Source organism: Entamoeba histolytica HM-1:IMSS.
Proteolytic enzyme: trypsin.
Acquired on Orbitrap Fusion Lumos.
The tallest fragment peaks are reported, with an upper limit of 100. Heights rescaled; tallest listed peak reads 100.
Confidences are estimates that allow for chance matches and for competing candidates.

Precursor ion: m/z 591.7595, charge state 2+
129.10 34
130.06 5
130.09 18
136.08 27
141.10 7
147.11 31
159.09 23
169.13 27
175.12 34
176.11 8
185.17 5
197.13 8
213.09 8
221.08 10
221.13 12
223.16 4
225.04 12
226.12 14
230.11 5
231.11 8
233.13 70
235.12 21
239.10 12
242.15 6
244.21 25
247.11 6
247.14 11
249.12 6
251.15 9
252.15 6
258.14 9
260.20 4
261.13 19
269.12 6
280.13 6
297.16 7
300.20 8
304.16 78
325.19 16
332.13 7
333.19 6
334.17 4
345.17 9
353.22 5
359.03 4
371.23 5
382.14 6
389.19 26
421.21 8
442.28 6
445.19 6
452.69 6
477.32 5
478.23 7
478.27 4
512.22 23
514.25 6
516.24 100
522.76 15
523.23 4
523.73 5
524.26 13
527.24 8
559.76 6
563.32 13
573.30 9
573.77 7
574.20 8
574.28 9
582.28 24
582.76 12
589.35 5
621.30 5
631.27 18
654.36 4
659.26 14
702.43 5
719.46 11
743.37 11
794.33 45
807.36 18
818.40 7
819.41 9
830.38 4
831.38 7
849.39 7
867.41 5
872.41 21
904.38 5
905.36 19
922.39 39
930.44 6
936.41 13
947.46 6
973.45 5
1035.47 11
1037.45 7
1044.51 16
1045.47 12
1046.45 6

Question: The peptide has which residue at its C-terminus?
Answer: R, that is, arginine.

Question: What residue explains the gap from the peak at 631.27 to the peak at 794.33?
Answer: Here the gap is 163.06, a match for tyrosine (Y) with its residue mass of 163.06.

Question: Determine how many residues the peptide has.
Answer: 9 residues long.

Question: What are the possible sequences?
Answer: {"M(ox)LQYDPDER": "secure"}

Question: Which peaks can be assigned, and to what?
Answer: 175.12 is y1 | 304.16 is y2 | 516.24 is y4 | 631.27 is y5 | 794.33 is y6 | 922.39 is y7 | 1035.47 is y8 | 261.13 is b2 | 389.19 is b3 | 904.38 is y7-H2O | 905.36 is y7-NH3 | 452.69 is y7-H2O^2+ | 197.13 is b2-CH4SO | 325.19 is b3-CH4SO | 233.13 is a2 | 559.76 is parent-CH4SO^2+ | 136.08 is imm(Y)

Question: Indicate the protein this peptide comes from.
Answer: Protein kinase domain containing protein (EHI_111230, C4M5H2), residues 260 to 268.

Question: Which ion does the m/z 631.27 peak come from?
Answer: Ion y5 is the peak at m/z 631.27: the last 5 residues (DPDER), charge 1+.

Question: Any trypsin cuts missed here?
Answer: Zero missed sites.

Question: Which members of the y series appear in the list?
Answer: y1, y2, y4, y5, y6, y7 and y8.